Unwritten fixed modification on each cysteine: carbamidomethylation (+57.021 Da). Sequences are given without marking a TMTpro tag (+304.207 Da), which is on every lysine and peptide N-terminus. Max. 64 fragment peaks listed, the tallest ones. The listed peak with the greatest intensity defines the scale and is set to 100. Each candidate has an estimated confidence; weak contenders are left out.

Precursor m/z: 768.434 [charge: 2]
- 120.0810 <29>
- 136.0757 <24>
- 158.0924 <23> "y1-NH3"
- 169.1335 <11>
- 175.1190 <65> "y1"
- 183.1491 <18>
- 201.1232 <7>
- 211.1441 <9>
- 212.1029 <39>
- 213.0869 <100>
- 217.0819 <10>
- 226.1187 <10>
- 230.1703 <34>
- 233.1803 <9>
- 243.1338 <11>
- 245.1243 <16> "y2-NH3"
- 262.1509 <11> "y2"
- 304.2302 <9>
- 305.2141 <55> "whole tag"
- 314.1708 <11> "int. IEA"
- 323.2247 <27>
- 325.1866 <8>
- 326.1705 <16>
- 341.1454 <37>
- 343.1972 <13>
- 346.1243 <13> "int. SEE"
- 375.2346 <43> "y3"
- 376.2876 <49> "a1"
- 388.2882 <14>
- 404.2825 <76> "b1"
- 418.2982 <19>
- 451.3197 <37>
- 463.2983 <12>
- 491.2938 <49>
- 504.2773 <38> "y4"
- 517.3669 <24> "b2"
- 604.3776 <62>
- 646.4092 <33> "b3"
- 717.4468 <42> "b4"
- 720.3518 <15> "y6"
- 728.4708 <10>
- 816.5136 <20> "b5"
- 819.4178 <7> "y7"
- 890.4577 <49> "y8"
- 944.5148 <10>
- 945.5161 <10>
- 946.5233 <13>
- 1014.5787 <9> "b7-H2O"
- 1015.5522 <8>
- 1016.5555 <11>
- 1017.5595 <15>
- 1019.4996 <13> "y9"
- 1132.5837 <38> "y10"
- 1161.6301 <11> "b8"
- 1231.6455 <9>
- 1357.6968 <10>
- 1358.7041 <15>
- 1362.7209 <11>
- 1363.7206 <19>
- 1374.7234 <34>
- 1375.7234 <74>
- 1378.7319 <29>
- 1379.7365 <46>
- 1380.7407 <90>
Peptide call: VIEAVSEELSR (confidence 99%)
Formula: C60[13C]7H115N15[15N]2O23
Matched intensity: 39%
Bond coverage: 9 of 10
Protein match: Exocyst complex component 2 (Exoc2, O54921)
Position in protein: 828-838

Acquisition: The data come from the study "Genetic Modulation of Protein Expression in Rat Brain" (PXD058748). Source species: Rattus norvegicus. Experimental condition: material: whole brain. Proteins were subjected to digestion with trypsin. For these measurements the instrument was Orbitrap Fusion and fragmentation was done by HCD.